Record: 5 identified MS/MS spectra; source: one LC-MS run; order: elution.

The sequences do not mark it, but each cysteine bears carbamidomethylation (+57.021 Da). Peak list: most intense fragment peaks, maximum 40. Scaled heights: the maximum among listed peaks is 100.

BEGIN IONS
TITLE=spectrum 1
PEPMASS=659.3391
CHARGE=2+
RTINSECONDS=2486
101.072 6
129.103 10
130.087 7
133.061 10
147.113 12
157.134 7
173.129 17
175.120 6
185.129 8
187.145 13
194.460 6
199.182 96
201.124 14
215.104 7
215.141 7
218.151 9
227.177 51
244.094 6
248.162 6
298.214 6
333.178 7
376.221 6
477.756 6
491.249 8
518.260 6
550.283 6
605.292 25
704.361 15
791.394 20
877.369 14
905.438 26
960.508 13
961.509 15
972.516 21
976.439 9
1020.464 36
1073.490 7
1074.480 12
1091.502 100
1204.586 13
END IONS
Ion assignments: 147.113 (y1+) | 248.162 (y2+) | 376.221 (y3+) | 491.249 (y4+) | 605.292 (y5+) | 704.361 (y6+) | 791.394 (y7+) | 905.438 (y8+) | 1020.464 (y9+) | 1091.502 (y10+) | 1204.586 (y11+) | 227.177 (b2+) | 298.214 (b3+) | 129.103 (y1-H2O+) | 130.087 (y1-NH3+) | 1073.490 (y10-H2O+) | 1074.480 (y10-NH3+) | 199.182 (a2+) | 157.134 (internal LA-CO) | 185.129 (internal LA) | 244.094 (internal DQ) | 101.072 (imm. Q)
ID: ILADNSVNDQTK
Match confidence: 99%

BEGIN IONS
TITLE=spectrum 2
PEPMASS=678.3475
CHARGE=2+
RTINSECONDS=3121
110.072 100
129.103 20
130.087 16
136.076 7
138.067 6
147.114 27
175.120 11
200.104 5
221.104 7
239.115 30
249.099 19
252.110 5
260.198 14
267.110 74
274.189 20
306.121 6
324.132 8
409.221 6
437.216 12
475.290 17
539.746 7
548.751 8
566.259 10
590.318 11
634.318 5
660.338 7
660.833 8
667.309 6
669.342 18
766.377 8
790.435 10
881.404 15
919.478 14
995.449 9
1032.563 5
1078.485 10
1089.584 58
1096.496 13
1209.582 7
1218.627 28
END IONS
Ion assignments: 147.114 (y1+) | 260.198 (y2+) | 475.290 (y4+) | 590.318 (y5+) | 790.435 (y7+) | 919.478 (y8+) | 1032.563 (y9+) | 1089.584 (y10+) | 1218.627 (y11+) | 267.110 (b2+) | 324.132 (b3+) | 437.216 (b4+) | 566.259 (b5+) | 667.309 (b6+) | 766.377 (b7+) | 881.404 (b8+) | 995.449 (b9+) | 1096.496 (b10+) | 548.751 (b10++) | 1209.582 (b11+) | 129.103 (y1-H2O+) | 130.087 (y1-NH3+) | 249.099 (b2-H2O+) | 306.121 (b3-H2O+) | 1078.485 (b10-H2O+) | 539.746 (b10-H2O++) | 239.115 (a2+) | 409.221 (a4+) | 669.342 (parent-H2O++) | 110.072 (imm. H)
ID: HEGLETVDNTLK
Match confidence: 99%

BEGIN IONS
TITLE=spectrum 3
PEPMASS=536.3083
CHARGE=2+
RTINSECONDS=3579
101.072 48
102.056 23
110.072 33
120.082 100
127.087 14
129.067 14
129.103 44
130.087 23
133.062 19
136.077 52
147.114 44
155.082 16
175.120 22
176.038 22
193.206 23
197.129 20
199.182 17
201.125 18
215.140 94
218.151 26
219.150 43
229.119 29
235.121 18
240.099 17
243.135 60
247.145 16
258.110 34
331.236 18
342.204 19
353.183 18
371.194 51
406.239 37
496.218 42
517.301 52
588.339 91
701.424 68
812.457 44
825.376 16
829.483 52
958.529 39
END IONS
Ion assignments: 147.114 (y1+) | 218.151 (y2+) | 331.236 (y3+) | 517.301 (y5+) | 588.339 (y6+) | 701.424 (y7+) | 371.194 (b3+) | 129.103 (y1-H2O+) | 130.087 (y1-NH3+) | 201.125 (y2-NH3+) | 353.183 (b3-H2O+) | 240.099 (internal AGE-H2O) | 258.110 (internal AGE) | 102.056 (imm. E)
ID: [Acetyl]-AEKLAGELAK
Match confidence: 99%

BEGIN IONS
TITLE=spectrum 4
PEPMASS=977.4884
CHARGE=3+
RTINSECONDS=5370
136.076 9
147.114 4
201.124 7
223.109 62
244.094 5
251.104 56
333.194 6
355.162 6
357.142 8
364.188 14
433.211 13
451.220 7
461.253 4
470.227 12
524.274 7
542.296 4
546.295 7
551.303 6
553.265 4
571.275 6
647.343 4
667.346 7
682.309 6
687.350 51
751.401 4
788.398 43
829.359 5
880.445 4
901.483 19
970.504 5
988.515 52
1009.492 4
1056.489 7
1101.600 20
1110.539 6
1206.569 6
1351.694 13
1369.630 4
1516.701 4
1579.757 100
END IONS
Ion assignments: 147.114 (y1+) | 333.194 (y2+) | 461.253 (y3+) | 687.350 (y5+) | 788.398 (y6+) | 901.483 (y7+) | 988.515 (y8+) | 1101.600 (y9+) | 551.303 (y9++) | 1351.694 (y11+) | 970.504 (y8-H2O+) | 542.296 (y9-H2O++) | 667.346 (y11-H2O++) | 470.227 (b5-H2O+) | 364.188 (b7-NH3++) | 201.124 (internal LS) | 223.109 (internal SY-CO) | 251.104 (internal SY) | 355.162 (internal PEQ) | 451.220 (internal SSYL) | 136.076 (imm. Y)
ID: TTTPSKQSNNKYAASSYLSLTPEQWK
Match confidence: 90%

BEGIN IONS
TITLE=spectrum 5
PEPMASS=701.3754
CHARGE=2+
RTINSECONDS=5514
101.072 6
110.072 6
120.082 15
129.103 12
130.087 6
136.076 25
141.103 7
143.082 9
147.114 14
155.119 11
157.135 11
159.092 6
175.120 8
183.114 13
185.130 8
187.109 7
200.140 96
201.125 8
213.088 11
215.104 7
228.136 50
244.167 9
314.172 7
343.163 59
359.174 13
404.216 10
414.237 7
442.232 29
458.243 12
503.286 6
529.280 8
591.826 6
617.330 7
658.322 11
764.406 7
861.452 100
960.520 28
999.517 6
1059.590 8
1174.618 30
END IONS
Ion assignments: 147.114 (y1+) | 404.216 (y4+) | 503.286 (y5+) | 617.330 (y6+) | 861.452 (y8+) | 960.520 (y9+) | 1059.590 (y10+) | 1174.618 (y11+) | 228.136 (b2+) | 343.163 (b3+) | 442.232 (b4+) | 129.103 (y1-H2O+) | 130.087 (y1-NH3+) | 187.109 (y2-NH3+) | 200.140 (a2+) | 414.237 (a4+) | 215.104 (internal DV) | 314.172 (internal DVV) | 359.174 (internal PFN) | 458.243 (internal VPFN) | 529.280 (internal PFNVA) | 658.322 (internal PFNVAE) | 120.082 (imm. F)
ID: NIDVVPFNVAEGK
Match confidence: 99%

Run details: Sample: Homo sapiens. Sample conditions: material: saliva; clinical group: healthy. Fragmentation by HCD.